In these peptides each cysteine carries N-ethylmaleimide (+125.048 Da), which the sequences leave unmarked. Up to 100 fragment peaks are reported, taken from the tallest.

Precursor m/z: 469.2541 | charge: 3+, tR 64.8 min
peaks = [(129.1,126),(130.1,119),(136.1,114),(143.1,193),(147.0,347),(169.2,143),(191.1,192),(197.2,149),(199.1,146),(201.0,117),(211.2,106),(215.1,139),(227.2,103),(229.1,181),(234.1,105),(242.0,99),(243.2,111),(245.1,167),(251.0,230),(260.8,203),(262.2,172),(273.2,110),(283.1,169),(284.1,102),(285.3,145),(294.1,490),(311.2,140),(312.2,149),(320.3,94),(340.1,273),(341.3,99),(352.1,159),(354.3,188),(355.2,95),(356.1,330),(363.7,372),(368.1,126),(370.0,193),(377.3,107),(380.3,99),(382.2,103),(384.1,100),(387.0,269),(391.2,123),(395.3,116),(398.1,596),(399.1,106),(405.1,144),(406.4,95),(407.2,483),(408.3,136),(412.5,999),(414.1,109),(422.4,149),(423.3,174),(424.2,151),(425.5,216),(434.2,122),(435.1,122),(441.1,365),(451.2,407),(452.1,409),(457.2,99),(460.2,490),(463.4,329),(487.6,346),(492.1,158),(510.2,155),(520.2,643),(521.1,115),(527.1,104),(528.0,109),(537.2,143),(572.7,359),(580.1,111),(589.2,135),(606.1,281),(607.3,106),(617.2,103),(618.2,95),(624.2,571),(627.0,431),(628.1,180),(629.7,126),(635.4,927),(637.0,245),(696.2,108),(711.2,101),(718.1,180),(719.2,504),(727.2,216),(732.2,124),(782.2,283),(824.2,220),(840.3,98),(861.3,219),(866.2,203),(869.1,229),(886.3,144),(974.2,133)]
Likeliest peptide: IHTASNFDLLFK
Assignment confidence: confident
Mods: none
Chemical formula: C66H100N16O18
Theoretical neutral mass: 1404.7402 Da
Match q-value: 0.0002
Observed mass: 1404.740 Da
Residues whose order the peaks leave open: I1-H2, A4-S5
Fragment matches: 147.0 = y1, 294.1 = y2, 407.2 = y3, 520.2 = y4, 635.4 = y5, 251.0 = b2, 352.1 = b3, 510.2 = b5, 624.2 = b6, 886.3 = b8, 617.2 = y5-H2O, 405.1 = b4-H2O, 492.1 = y8²⁺ or b5-H2O, 463.4 = precursor-H2O³⁺, 408.3 = y3 13C, 521.1 = y4 13C

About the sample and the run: Proteolytic enzyme: trypsin. Run on Orbitrap Fusion Lumos, fragmented with HCD. MS2 resolution: low (0.5 m/z tolerance).